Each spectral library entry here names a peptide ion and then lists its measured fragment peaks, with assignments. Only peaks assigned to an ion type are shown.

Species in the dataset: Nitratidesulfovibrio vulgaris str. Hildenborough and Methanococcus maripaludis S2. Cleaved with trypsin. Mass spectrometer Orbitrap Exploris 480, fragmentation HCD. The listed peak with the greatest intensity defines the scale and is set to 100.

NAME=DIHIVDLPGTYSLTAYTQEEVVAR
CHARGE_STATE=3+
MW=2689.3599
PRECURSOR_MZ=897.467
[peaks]
1466.752 ... 9 "y13"
1379.729 ... 9 "y12"
1311.653 ... 12 "b12"
1293.660 ... 16 "b12-H2O"
1266.640 ... 54 "y11"
1249.652 ... 10 "y11-H2O M+1"
1248.642 ... 7 "y11-H2O"
1225.635 ... 10 "b11 M+1"
1224.624 ... 10 "b11"
1206.615 ... 7 "b11-H2O"
1165.592 ... 49 "y10"
1094.553 ... 100 "y9"
1076.547 ... 9 "y9-H2O"
1061.562 ... 25 "b10"
1043.561 ... 18 "b10-H2O"
960.516 ... 13 "b9"
933.973 ... 8 "y17-H2O²⁺"
931.489 ... 71 "y8"
830.439 ... 39 "y7"
813.422 ... 8 "y7-NH3"
806.446 ... 87 "b7"
778.449 ... 7 "a7"
763.404 ... 10 "b14²⁺"
754.891 ... 11 "b14-H2O²⁺ M+1"
754.395 ... 9 "b14-H2O²⁺"
702.373 ... 38 "y6"
693.360 ... 40 "b6"
656.331 ... 12 "b12²⁺"
647.329 ... 19 "b12-H2O²⁺"
603.818 ... 10 "b11-H2O²⁺"
578.335 ... 20 "b5"
573.347 ... 16 "y5"
531.288 ... 14 "b10²⁺"
522.286 ... 10 "b10-H2O²⁺"
479.265 ... 24 "b4"
444.295 ... 14 "y4"
366.179 ... 29 "b3"
345.226 ... 25 "y3"
256.132 ... 9 "int(PGT)"
246.158 ... 23 "y2"
238.121 ... 9 "int(PGT-H2O)"
215.140 ... 8 "int(LT)"
201.124 ... 14 "a2"
197.129 ... 12 "int(LT-H2O)"
187.146 ... 11 "int(LT-CO)"
175.120 ... 24 "y1"
171.114 ... 7 "int(VA)"
136.076 ... 69 "Imm-Y"
110.072 ... 17 "Imm-H"
101.072 ... 10 "Imm-Q"
Match probability: 0.99

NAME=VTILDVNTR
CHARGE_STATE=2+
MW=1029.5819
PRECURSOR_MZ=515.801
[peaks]
931.525 ... 23 "y8"
913.514 ... 2 "y8-H2O"
830.476 ... 68 "y7"
813.450 ... 2 "y7-NH3"
717.392 ... 100 "y6"
700.360 ... 1 "y6-NH3"
699.382 ... 1 "y6-H2O"
604.307 ... 74 "y5"
587.281 ... 2 "y5-NH3"
506.792 ... 1 "parent-H2O²⁺"
489.280 ... 34 "y4"
415.742 ... 2 "y7²⁺"
390.211 ... 5 "y3"
373.184 ... 3 "y3-NH3"
359.198 ... 1 "y6²⁺"
342.205 ... 2 "int(ILD)"
314.209 ... 3 "b3"
296.198 ... 22 "b3-H2O"
276.169 ... 1 "y2"
229.120 ... 1 "int(LD)"
227.176 ... 4 "int(IL)"
215.140 ... 9 "int(TI)"
201.124 ... 29 "b2"
199.181 ... 10 "int(IL-CO)"
197.129 ... 3 "int(TI-H2O)"
187.145 ... 20 "int(TI-CO)"
183.114 ... 11 "b2-H2O"
175.120 ... 5 "y1"
173.129 ... 30 "a2"
Match probability: 0.99